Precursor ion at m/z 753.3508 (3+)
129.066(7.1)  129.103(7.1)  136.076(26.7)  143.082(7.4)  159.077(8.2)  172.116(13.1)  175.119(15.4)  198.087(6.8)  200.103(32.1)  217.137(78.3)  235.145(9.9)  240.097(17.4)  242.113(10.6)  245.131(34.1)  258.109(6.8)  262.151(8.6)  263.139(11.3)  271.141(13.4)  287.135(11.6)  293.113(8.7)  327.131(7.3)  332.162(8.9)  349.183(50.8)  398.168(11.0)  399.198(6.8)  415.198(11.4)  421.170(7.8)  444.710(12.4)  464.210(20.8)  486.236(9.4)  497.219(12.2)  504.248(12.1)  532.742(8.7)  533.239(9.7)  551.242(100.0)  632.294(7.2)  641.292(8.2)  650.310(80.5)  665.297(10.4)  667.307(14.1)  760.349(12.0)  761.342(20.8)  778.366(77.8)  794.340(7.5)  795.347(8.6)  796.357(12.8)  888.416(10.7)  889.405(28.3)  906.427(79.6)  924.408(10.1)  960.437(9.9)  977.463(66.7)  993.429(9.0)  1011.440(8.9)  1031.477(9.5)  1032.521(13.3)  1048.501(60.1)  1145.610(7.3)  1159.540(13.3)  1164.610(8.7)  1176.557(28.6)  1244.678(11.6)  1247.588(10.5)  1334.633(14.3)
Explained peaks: Y immonium at 136.076; int. AA at 143.082; int. SA at 159.077; y1 at 175.119; int. AQ at 200.103; a2 at 217.137; int. EQ-H2O at 240.097; b2 at 245.131; int. EQ at 258.109; y2 at 262.151; int. AQA at 271.141; int. QSA at 287.135; int. YE at 293.113; b3 at 332.162; y3 at 349.183; int. QAAQ at 399.198; b4-H2O at 415.198; int. YEQ at 421.170; y8-H2O^2 at 444.710; y4 at 464.210; b5-H2O at 486.236; b5 at 504.248; y5-H2O at 533.239; y5 at 551.242; y6-H2O at 632.294; y6 at 650.310; b6 at 667.307; y7-H2O at 760.349; y7-NH3 at 761.342; y7 at 778.366; b7 at 796.357; y8-H2O at 888.416; y8-NH3 at 889.405; y8 at 906.427; b8 at 924.408; y9-NH3 at 960.437; y9 at 977.463; b9-H2O at 993.429; b9 at 1011.440; y10-NH3 at 1031.477; y10 at 1048.501; y11-NH3 at 1159.540; y11 at 1176.557; y12 at 1247.588; y13 at 1334.633
Peptide candidates:
#1 MLSTAYEQSAQAAQQVSDSSR (very high, 99%)
Modifications: none | Monoisotopic mass: 2257.0281 Da | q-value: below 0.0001 | Protein match: Laminin subunit beta-3 (LAMB3, Q13751) | Residues: 717-737 | Organism: Homo sapiens

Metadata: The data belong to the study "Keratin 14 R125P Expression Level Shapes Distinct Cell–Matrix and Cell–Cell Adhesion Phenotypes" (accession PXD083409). Species of origin: Homo sapiens. Sample details: material: integrin adhesion complexes from keratinocytes; time: 72 h culture; extract: DTBP-crosslinked integrin adhesion complex isolation, in-gel trypsin digestion. The protease here was trypsin. Instrument: Q Exactive HF.